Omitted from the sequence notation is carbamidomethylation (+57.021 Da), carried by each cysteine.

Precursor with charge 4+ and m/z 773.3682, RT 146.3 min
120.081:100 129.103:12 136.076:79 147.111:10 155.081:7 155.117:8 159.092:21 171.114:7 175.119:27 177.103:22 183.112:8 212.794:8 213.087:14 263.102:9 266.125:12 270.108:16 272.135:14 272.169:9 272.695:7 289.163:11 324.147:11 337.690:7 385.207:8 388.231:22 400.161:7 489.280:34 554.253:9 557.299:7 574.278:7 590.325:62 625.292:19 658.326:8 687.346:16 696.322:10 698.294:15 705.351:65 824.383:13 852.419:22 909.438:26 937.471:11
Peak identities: y1 +R = 175.119 | y2 +N = 289.163 | y3 +V = 388.231 | y4 +T = 489.280 | y5 +T = 590.325 | y6 +D = 705.351 | y7 +F = 852.419 | y8 +G = 909.438 | b4 = 554.253 | b5 +A = 625.292 | b6 +A = 696.322 | b7 +Q = 824.383 | b8 +I = 937.471 | y2-NH3 = 272.135 | y6-H2O = 687.346 | internal GP = 155.081 | internal PD = 213.087 | internal FD = 263.102 | internal HQ = 266.125 | internal GPD = 270.108 | internal WH = 324.147 | internal IAEA = 385.207 | imm F = 120.081 | imm Y = 136.076 | imm W = 159.092
Matches:
  VMWHAAQIAEAIHQYGPDYGFDTTVNR (prob. 0.99)
Formula: C139H200N38O41S
Calculated mass: 3089.4454 Da
Error: -0.5 ppm
Matched intensity: 82%
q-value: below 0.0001
Protein's organism: Proteus mirabilis
Order not shown by the fragments: V1-H4, A9-Y19

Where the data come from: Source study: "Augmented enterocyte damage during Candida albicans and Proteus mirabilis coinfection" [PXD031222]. The study's record names Candida albicans and Proteus mirabilis HI4320. The study asks why coinfection of enterocytes with Candida albicans and Proteus mirabilis causes more host cell damage than either microbe alone. For proteomics, P. mirabilis was grown in plain cell culture medium (KBM) or in Candida-conditioned KBM (CCM) for 5 h. Bacterial pellets (proteome) and supernatants (secretome) were analysed to compare hemolysin HpmA abundance. Recorded for this sample: strain: HI4320; medium: KBM cell culture medium; treatment: none (unconditioned medium); time: 5 h. Proteolysis was carried out with trypsin. Acquired on Q Exactive HF.